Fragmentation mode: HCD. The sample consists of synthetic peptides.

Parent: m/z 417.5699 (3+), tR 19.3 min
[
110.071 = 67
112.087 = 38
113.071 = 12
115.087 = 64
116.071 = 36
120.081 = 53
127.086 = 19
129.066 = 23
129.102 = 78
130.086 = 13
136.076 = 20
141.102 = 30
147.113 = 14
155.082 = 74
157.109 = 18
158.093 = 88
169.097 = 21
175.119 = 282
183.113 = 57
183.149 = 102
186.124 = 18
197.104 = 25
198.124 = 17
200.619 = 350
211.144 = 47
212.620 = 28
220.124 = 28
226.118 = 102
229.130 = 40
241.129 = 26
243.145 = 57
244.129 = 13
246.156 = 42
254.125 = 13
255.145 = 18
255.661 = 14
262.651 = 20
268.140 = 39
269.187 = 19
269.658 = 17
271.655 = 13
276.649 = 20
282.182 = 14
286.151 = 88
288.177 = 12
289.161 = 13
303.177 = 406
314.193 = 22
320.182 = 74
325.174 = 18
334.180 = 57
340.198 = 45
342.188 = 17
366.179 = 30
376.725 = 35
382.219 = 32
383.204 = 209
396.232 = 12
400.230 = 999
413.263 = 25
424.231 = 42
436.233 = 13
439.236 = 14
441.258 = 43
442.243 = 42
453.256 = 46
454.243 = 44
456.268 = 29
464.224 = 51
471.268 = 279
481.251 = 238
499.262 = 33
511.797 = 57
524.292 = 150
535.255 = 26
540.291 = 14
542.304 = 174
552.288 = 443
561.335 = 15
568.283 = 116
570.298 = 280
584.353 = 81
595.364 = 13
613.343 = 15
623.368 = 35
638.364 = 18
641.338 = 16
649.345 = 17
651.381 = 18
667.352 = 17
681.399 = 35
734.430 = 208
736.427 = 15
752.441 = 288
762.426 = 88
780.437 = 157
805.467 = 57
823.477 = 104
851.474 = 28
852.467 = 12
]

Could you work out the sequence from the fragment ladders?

The precursor appears at m/z 417.5699 with charge 3+; its neutral mass is 1249.688 Da.

y series, read from the C-terminus, beginning at water plus a proton (19.018):
y1 175.119: +156.101 = R
y2 246.156: +71.037 = A
y3 303.177: +57.021 = G
y4 400.230: +97.053 = P
y5 471.268: +71.038 = A
y6 584.353: +113.085 = L/I
y7 681.399: +97.046 = P
y8 752.441: +71.042 = A
Delta mass, final y ion to intact peptide (MH+): 498.25 = a gap that this step does not resolve

Reading the b ions from the N-terminus, with a proton (1.007) as the start:
b 442.243: +441.236 = a gap that this step does not resolve
b 499.262: +57.019 = G
b 570.298: +71.036 = A
b 667.352: +97.054 = P
b 780.437: +113.085 = L/I
b 851.474: +71.037 = A

So far the sequence reads {441.236}GAPLAPGAR, with masses in place of the unread parts. Leu and Ile weigh the same, so both are written L.

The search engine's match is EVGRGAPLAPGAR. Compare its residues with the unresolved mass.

- EVGR: calculated 441.234, observed 441.236
Whole peptide: calculated 1249.689 Da, measured 1249.688.

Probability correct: 99%
Labelled peaks: 175.119 = y1+, 246.156 = y2+, 303.177 = y3+, 400.230 = y4+, 200.619 = y4++, 471.268 = y5+, 584.353 = y6+, 681.399 = y7+, 752.441 = y8+, 376.725 = y8++, 511.797 = y11++, 561.335 = y12++, 442.243 = b4+, 499.262 = b5+, 570.298 = b6+, 667.352 = b7+, 334.180 = b7++, 780.437 = b8+, 851.474 = b9+, 157.109 = y1-H2O+, 158.093 = y1-NH3+, 229.130 = y2-NH3+, 286.151 = y3-NH3+, 382.219 = y4-H2O+, 383.204 = y4-NH3+, 454.243 = y5-NH3+, 424.231 = b4-H2O+, 212.620 = b4-H2O++, 481.251 = b5-H2O+, 241.129 = b5-H2O++, 552.288 = b6-H2O+, 276.649 = b6-H2O++, 649.345 = b7-H2O+, 325.174 = b7-H2O++, 762.426 = b8-H2O+, 542.304 = a6+, 823.477 = a9+, 127.086 = internal PG-CO, 129.066 = internal GA, 141.102 = internal AP-CO, 155.082 = internal PG, 169.097 = internal AP, 183.149 = internal PL-CO, 211.144 = internal PL, 226.118 = internal GAP, 282.182 = internal APL, 342.188 = internal GRGA, 112.087 = immonium R-NH3